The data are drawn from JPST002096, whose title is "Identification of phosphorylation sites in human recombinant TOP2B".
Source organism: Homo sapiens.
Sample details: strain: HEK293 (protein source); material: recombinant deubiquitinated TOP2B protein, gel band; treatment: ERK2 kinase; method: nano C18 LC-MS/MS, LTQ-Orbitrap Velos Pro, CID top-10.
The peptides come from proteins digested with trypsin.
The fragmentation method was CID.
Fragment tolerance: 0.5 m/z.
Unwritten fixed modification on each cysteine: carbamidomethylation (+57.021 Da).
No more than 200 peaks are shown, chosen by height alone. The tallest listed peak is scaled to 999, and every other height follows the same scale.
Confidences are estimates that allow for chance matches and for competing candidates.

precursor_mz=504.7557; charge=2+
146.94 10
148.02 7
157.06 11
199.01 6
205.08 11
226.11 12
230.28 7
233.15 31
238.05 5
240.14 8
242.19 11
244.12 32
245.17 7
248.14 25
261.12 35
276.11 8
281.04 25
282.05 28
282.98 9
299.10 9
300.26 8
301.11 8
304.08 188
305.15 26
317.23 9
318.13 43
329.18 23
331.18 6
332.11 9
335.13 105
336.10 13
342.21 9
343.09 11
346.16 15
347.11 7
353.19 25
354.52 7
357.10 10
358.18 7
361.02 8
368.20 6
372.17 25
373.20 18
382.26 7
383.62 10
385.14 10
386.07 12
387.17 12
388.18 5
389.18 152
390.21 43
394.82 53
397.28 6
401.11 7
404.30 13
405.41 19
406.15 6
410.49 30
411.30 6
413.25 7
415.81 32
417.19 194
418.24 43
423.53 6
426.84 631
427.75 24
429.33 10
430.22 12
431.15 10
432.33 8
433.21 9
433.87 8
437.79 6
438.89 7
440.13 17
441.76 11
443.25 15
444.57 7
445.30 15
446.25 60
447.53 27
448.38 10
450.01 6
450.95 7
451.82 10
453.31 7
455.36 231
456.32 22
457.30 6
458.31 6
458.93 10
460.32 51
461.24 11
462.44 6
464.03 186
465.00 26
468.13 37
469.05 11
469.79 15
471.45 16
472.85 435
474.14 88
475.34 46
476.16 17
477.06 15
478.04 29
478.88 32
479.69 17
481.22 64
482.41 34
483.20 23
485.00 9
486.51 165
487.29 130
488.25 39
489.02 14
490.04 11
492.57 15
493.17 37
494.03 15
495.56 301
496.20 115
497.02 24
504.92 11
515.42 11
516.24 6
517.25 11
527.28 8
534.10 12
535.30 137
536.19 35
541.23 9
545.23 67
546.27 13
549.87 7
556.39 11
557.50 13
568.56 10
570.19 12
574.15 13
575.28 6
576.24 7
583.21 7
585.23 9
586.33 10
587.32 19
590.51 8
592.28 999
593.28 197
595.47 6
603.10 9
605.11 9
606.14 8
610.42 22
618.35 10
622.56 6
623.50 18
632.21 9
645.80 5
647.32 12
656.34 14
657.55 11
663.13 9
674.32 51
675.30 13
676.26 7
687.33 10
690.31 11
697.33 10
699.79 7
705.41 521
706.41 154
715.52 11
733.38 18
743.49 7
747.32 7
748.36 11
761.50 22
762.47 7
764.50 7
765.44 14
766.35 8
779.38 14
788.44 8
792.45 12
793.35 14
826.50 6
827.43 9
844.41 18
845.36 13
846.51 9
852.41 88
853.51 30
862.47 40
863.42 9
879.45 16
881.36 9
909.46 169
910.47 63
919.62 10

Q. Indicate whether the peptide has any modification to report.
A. Yes. What should be reported: oxidation on M3.

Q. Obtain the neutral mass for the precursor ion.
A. 1007.497 Da, from (m/z − 1.00728) × 2.

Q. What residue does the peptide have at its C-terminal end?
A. K, lysine.

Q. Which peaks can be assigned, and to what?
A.
mz,ion
248.14,y2
335.13,y3
464.03,y4
535.30,y5
592.28,y6
705.41,y7
353.19,y7++
852.41,y8
426.84,y8++
909.46,y9
455.36,y9++
304.08,b3
417.19,b4
474.14,b5
545.23,b6
674.32,b7
862.47,b9
318.13,y3-NH3
389.18,a4
495.56,p-H2O++
418.24,b4 isotope
465.00,y4 isotope
536.19,y5 isotope
546.27,b6 isotope
593.28,y6 isotope
675.30,b7 isotope
706.41,y7 isotope
853.51,y8 isotope
863.42,b9 isotope
910.47,y9 isotope

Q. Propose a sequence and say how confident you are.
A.
1. VGM(+15.99)LGAESTK (confident, 99%)

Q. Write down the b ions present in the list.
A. b3, b4, b5, b6, b7 and b9.